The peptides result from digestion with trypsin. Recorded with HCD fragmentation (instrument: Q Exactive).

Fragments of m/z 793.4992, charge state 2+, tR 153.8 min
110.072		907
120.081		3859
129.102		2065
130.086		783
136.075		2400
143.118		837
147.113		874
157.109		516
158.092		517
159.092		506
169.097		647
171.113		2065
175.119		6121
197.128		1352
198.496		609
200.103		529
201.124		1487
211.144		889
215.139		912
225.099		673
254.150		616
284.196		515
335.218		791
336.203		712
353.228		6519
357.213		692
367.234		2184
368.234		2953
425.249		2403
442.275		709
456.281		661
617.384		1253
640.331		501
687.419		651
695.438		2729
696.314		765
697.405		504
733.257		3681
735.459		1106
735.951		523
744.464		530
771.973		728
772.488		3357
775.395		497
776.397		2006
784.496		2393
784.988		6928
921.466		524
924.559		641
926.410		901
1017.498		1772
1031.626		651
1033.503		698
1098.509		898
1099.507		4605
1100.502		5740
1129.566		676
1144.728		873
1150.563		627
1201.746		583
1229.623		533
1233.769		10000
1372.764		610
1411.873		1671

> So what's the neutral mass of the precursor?
Take the m/z, subtract 1.00728, multiply what remains by 2, and you get 1584.984 Da.

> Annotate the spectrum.
175.119: y1+ +R | 442.275: y4+ +GPL | 924.559: y8+ | 1233.769: y11+ +PVL | 617.384: y11++ | 695.438: y12++ +R | 197.128: b2+ +VP | 353.228: b3+ +R | 1031.626: b9+ | 1144.728: b10+ +I | 1201.746: b11+ +G | 1411.873: b13+ +PL | 157.109: y1-H2O+ | 158.092: y1-NH3+ | 368.234: y3-NH3+ | 425.249: y4-NH3+ | 735.459: y13-NH3++ | 335.218: b3-H2O+ | 336.203: b3-NH3+ | 784.496: precursor-H2O++ | 784.988: precursor-NH3++ | 143.118: internal IG-CO | 171.113: internal IG | 211.144: internal PL | 735.951: y13-NH3++ isotope

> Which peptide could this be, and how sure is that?
VPRPVLLQQIGPLR
Match confidence: very high

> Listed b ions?
b2, b3, b9, b10, b11 and b13.